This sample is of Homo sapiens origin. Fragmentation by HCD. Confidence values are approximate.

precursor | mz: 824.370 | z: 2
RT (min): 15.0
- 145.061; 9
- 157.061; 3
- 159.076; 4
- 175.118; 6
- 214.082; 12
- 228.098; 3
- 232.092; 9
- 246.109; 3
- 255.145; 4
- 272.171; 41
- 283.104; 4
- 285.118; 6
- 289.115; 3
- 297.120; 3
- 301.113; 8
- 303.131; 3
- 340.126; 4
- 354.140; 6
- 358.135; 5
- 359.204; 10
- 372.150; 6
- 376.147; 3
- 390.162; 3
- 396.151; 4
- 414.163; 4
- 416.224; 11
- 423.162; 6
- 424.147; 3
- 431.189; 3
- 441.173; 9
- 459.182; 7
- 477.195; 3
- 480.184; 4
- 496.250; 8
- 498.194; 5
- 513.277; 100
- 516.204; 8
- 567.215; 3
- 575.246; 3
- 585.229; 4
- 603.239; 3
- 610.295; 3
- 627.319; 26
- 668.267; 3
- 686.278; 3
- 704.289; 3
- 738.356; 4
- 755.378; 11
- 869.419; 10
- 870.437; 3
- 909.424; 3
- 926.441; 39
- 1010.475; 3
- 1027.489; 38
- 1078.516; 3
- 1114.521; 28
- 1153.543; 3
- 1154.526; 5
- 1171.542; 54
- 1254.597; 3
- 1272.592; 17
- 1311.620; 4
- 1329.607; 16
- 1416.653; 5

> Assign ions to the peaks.
145.061 b2+ | 159.076 int(GT) | 175.118 y1+ | 214.082 b3-H2O+ | 228.098 int(SGT-H2O) | 232.092 b3+ | 246.109 int(SGT) | 255.145 y2-NH3+ | 272.171 y2+ | 289.115 int(GSSG) | 301.113 b4-H2O+ | 303.131 int(SGTG) | 358.135 b5-H2O+ | 359.204 y3+ | 376.147 b5+ | 416.224 y4+ | 459.182 b6-H2O+ | 477.195 b6+ | 496.250 y5-NH3+ | 513.277 y5+ | 516.204 b7-H2O+ | 603.239 b8-H2O+ | 610.295 y6-NH3+ | 627.319 y6+ | 704.289 b9-H2O+ | 738.356 y7-NH3+ | 755.378 y7+ | 869.419 y8+ | 909.424 y9-NH3+ | 926.441 y9+ | 1027.489 y10+ | 1114.521 y11+ | 1154.526 y12-NH3+ | 1171.542 y12+ | 1272.592 y13+ | 1329.607 y14+ | 1416.653 y15+

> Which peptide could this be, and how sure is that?
SGSSGTGSTGNQNPGSPR (0.99)

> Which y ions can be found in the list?
y1, y2, y3, y4, y5, y6, y7, y8, y9, y10, y11, y12, y13, y14 and y15.

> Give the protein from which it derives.
Fibrinogen alpha chain (FGA, P02671), residues 336 to 353.

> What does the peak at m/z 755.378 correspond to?
m/z 755.378 = y7+; the last 7 residues (QNPGSPR), charge 1+.

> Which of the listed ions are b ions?
b2, b3, b5 and b6.